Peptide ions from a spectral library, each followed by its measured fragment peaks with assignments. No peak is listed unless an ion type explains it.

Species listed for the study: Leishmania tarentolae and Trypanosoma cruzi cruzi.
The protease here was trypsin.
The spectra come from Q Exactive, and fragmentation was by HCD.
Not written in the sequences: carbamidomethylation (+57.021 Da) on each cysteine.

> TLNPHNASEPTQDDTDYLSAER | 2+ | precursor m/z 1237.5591
(175.119, 28.56) [y1] (187.144, 13.35) [a2] (207.125, 17.54) [internal PH-CO] (215.139, 11.63) [b2] (235.119, 36.30) [internal PH] (252.108, 8.59) [internal HN] (329.182, 10.46) [b3] (349.161, 21.55) [internal NPH] (420.198, 13.04) [internal PHNA] (462.230, 15.52) [y4]
(535.301, 19.09) [a5] (563.293, 23.49) [b5] (575.315, 8.43) [y5] (636.271, 18.33) [internal PHNASE] (649.342, 6.54) [a6] (677.339, 28.12) [b6] (731.355, 7.28) [b7-NH3] (738.378, 44.26) [y6] (748.376, 28.64) [b7] (835.411, 9.53) [b8]
(946.435, 17.91) [b9-H2O] (954.450, 22.79) [y8] (964.448, 34.20) [b9] (1069.482, 24.50) [y9] (1073.466, 17.94) [y19++] (1184.505, 12.79) [y10] (1229.058, 9.88) [prec-NH3++] (1405.652, 5.85) [b13] (1493.649, 7.75) [y13-NH3] (1510.669, 100.00) [y13]
(1639.707, 9.85) [y14] (1726.745, 33.08) [y15] (1736.756, 7.18) [b16] (1797.788, 33.81) [y16] (1911.816, 32.40) [y17] (2048.874, 7.07) [y18]
Confidence in the match: confident

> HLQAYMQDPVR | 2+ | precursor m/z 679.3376
(110.072, 100.00) [immonium H] (136.076, 6.57) [immonium Y] (175.118, 17.81) [y1] (223.155, 77.83) [a2] (251.150, 91.02) [b2] (354.215, 6.38) [y3-NH3] (361.199, 31.10) [b3-H2O] (371.240, 68.51) [y3] (379.209, 11.27) [b3] (450.244, 11.21) [b4]
(908.423, 13.98) [y7] (979.465, 27.71) [y8] (987.432, 12.05) [b8] (1090.502, 6.93) [y9-NH3] (1107.526, 70.21) [y9] (1220.614, 20.07) [y10]
Confidence in the match: confident